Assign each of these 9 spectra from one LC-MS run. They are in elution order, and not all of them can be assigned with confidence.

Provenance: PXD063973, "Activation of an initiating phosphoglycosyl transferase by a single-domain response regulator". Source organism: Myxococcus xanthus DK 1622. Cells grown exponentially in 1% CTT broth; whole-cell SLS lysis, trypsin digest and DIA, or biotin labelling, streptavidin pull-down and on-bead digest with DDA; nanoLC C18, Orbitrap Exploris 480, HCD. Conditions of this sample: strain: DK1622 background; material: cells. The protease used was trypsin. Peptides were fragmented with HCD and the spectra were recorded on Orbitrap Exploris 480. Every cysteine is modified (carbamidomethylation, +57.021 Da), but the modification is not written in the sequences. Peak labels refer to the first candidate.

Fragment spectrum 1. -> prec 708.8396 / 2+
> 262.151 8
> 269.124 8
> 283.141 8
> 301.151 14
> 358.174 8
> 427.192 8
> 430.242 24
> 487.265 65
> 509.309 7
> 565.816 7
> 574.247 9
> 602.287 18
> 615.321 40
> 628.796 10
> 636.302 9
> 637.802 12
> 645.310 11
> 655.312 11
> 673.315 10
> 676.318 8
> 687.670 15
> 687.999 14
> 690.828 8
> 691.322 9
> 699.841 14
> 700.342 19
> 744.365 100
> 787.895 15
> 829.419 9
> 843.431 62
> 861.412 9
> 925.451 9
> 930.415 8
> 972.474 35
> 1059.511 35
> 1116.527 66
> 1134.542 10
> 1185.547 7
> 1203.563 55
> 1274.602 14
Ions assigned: {"y2": 262.151, "b4-H2O": 283.141, "b4": 301.151, "b5": 358.174, "b6-H2O": 427.192, "y4": 430.242, "y5": 487.265, "b7": 574.247, "y12++": 602.287, "y6": 615.321, "y13-H2O++": 628.796, "y13++": 637.802, "b8-H2O": 655.312, "b8": 673.315, "precursor-H2O++": 699.841, "precursor-H2O++ 13C": 700.342, "y7": 744.365, "y8": 843.431, "b10": 930.415, "y9": 972.474, "y10": 1059.511, "y11": 1116.527, "y12-H2O": 1185.547, "y12": 1203.563, "y13": 1274.602}
Candidates, best first:
1. AAASGSEVEQGPASR [secure]
PTMs: none | Bond coverage: 11 of 14 | Species: Myxococcus xanthus

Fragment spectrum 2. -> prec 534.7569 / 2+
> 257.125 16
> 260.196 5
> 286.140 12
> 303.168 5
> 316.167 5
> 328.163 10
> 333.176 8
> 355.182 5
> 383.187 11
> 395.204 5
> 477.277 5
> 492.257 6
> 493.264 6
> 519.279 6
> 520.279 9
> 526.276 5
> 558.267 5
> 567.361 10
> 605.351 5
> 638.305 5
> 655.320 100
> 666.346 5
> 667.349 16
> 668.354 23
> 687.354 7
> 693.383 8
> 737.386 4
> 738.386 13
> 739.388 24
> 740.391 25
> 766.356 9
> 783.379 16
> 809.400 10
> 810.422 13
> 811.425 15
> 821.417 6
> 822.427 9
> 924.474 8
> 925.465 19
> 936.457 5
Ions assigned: {"b3": 286.140, "y5++": 328.163, "y3": 395.204, "y4": 558.267, "y5": 655.320, "y6-NH3": 766.356, "y6": 783.379}
Candidates, best first:
1. GDIQPYGYR [probable]
PTMs: none | Bond coverage: 4 of 8 | Species: Myxococcus xanthus

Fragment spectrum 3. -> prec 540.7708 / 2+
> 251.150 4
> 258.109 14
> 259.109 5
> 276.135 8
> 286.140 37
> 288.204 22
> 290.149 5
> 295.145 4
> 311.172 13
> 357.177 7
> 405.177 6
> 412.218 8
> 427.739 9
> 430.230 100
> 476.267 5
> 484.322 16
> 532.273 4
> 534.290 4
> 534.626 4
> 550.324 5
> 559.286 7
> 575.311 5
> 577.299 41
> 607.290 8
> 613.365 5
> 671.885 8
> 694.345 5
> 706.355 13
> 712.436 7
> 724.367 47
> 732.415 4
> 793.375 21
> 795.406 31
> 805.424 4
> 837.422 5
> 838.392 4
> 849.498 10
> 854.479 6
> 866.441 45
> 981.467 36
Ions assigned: {"int. DAA": 258.109, "b3": 286.140, "int. AAF": 290.149, "int. FF": 295.145, "b4": 357.177, "int. DAAF": 405.177, "y4-H2O": 412.218, "y4": 430.230, "y5-H2O": 559.286, "y5": 577.299, "y6-H2O": 706.355, "y6": 724.367, "y7": 795.406, "y8": 866.441, "y9": 981.467}
Candidates, best first:
1. VDAAFFPEGK [secure]
PTMs: none | Bond coverage: 6 of 9 | Species: Myxococcus xanthus

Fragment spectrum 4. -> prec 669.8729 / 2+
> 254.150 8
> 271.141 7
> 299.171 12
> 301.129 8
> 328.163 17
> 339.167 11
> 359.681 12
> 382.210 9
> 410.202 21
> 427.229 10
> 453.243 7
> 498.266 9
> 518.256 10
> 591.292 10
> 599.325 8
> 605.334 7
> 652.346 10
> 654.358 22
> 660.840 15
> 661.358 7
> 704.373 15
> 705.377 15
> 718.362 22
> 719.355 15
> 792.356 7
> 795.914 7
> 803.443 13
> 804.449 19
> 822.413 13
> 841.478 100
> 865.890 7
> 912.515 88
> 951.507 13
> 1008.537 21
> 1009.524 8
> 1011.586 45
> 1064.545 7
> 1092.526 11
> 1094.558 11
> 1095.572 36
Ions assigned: {"int. AAQ": 271.141, "int. AQV": 299.171, "b4": 328.163, "b5-NH3": 410.202, "b5": 427.229, "b6": 498.266, "y4": 518.256, "precursor-NH3++": 661.358, "y7": 841.478, "y8": 912.515, "y9": 1011.586}
Candidates, best first:
1. GAAQVAPLIVEDR [probable]
PTMs: none | Bond coverage: 4 of 12 | Species: Myxococcus xanthus

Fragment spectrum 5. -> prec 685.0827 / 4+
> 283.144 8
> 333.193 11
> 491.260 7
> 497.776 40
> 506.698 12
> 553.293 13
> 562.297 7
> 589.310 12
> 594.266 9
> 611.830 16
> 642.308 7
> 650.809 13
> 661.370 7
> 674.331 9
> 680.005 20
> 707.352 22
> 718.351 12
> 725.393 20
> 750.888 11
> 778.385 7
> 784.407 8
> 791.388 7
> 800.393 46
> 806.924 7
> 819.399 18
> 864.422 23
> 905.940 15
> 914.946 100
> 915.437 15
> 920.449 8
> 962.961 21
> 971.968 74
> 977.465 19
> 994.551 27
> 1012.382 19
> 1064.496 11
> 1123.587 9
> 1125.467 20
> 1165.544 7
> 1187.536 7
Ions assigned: {"y3": 333.193, "y5": 491.260, "y10++": 497.776, "b9++": 506.698, "y11-H2O++": 553.293, "y11++": 562.297, "y12++": 611.830, "y13++": 661.370, "y15++": 725.393, "y8": 784.407, "y16++": 806.924, "b18++": 977.465, "y10": 994.551, "b9": 1012.382, "y11": 1123.587, "b10": 1125.467}
Candidates, best first:
1. MMGHDLPDDLYGAVVEPLGHVSAASR [probable]
PTMs: none | Bond coverage: 10 of 25 | Species: Myxococcus xanthus

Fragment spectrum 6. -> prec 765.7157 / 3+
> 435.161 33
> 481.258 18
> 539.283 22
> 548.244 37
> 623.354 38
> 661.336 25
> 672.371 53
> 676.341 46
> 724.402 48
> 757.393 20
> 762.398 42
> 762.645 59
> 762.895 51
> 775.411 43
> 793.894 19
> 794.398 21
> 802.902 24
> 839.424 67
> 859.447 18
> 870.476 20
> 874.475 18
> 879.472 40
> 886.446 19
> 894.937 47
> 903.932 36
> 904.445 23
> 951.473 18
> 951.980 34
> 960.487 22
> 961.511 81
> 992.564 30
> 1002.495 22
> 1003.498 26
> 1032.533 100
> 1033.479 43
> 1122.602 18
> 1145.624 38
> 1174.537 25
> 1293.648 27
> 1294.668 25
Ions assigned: {"y5": 623.354, "y6": 724.402, "y7": 839.424, "b8": 879.472, "b9": 992.564, "y8": 1002.495, "y8 13C": 1003.498, "y10": 1174.537, "b12": 1293.648}
Candidates, best first:
1. AILAHPEFIEGDYDTSFLTR [probable]
PTMs: none | Bond coverage: 7 of 19 | Species: Myxococcus xanthus

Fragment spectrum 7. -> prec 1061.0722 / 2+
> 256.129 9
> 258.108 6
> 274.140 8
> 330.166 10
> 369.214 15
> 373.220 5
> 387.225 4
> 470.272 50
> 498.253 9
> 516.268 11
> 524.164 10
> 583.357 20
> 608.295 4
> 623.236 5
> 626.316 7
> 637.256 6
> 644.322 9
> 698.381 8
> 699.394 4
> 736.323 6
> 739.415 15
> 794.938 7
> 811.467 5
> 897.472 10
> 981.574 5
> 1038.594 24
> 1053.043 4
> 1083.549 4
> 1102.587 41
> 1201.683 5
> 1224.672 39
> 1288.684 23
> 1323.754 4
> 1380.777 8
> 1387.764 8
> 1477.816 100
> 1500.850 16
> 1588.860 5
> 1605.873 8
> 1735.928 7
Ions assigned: {"b3-H2O": 256.129, "int. EQ": 258.108, "b3": 274.140, "int. SLE": 330.166, "b4-H2O": 369.214, "y3": 373.220, "b4": 387.225, "y4": 470.272, "b5-H2O": 498.253, "b5": 516.268, "y5": 583.357, "b6-H2O": 626.316, "b6": 644.322, "y6": 698.381, "y14++": 739.415, "y15-NH3++": 794.938, "y7": 811.467, "b9": 897.472, "y9": 981.574, "y10": 1038.594, "b10": 1083.549, "y11": 1224.672, "y12": 1323.754, "y13": 1380.777, "y14": 1477.816, "y15-NH3": 1588.860, "y15": 1605.873}
Candidates, best first:
1. SVSLEQPGVWGGLIDLPPTR [secure]
PTMs: none | Bond coverage: 14 of 19 | Species: Myxococcus xanthus

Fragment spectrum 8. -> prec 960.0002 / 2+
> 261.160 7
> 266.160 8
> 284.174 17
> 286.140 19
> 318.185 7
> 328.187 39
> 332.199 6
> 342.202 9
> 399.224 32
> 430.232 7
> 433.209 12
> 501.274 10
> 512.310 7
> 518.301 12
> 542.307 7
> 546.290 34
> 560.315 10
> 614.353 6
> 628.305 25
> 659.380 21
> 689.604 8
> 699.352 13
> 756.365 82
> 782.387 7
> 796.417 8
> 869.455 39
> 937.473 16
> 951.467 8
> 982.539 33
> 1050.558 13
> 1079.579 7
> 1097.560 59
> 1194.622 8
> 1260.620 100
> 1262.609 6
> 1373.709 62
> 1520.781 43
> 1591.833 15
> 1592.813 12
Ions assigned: {"int. FL": 261.160, "y2": 284.174, "int. DVA": 286.140, "int. VAF": 318.185, "b3": 328.187, "int. AFL": 332.199, "int. DLL": 342.202, "b4": 399.224, "int. DVAF": 433.209, "a5": 518.301, "b5": 546.290, "y5": 628.305, "b6": 659.380, "y6": 699.352, "y7": 756.365, "y14++": 796.417, "y8": 869.455, "b8": 937.473, "precursor-NH3++": 951.467, "y9": 982.539, "b9": 1050.558, "y10": 1097.560, "y11": 1260.620, "y12": 1373.709, "y13": 1520.781, "y14": 1591.833}
Candidates, best first:
1. LDVAFLYDLLGASQEHK [secure]
PTMs: none | Bond coverage: 11 of 16 | Species: Myxococcus xanthus

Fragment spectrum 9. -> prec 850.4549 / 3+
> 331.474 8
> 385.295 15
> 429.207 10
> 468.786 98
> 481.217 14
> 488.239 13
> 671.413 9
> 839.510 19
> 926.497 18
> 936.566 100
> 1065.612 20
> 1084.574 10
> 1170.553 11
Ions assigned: {"y9++": 468.786, "y6": 671.413, "y8": 839.510, "b11": 926.497, "y9": 936.566, "y10": 1065.612, "b13": 1084.574}
Candidates, best first:
1. GAAPSGTTAVLSALESAEPPALAALQR [uncertain]